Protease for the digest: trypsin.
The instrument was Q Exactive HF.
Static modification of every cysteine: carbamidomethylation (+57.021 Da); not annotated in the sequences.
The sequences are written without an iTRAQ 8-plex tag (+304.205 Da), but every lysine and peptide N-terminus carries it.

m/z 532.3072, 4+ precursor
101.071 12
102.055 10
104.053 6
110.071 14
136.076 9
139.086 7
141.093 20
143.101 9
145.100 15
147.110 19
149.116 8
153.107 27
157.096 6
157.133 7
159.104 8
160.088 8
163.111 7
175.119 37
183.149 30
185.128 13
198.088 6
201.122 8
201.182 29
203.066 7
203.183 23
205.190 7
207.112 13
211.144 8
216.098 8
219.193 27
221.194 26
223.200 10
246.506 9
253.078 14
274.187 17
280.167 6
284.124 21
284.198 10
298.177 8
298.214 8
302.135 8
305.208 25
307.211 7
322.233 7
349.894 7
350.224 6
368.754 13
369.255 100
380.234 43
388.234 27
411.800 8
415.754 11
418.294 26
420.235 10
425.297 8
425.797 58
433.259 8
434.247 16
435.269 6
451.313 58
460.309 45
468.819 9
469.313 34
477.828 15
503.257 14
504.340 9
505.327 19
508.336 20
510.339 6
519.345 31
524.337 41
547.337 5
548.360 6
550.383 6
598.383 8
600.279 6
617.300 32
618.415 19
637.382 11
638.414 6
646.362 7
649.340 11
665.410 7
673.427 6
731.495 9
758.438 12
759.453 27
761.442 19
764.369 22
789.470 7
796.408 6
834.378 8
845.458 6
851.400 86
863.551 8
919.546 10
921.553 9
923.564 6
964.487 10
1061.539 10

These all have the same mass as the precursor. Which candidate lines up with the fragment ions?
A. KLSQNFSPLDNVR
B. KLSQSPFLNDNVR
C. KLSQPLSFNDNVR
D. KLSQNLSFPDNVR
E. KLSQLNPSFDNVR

Which one? C, KLSQPLSFNDNVR. The matched b and y ions number 8 for A, 9 for B, 12 for C, 8 for D and 8 for E.

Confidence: high
Peak annotations: [(175.119, "y1"), (274.187, "y2"), (388.234, "y3"), (503.257, "y4"), (617.300, "y5"), (764.369, "y6"), (851.400, "y7"), (964.487, "y8"), (1061.539, "y9"), (425.797, "b2^2+"), (469.313, "b3^2+"), (638.414, "b6^2+"), (600.279, "y5-NH3"), (834.378, "y7-NH3"), (460.309, "b3-H2O^2+"), (524.337, "b4-H2O^2+"), (280.167, "int PLS-H2O"), (298.177, "int PLS"), (101.071, "immonium Q")]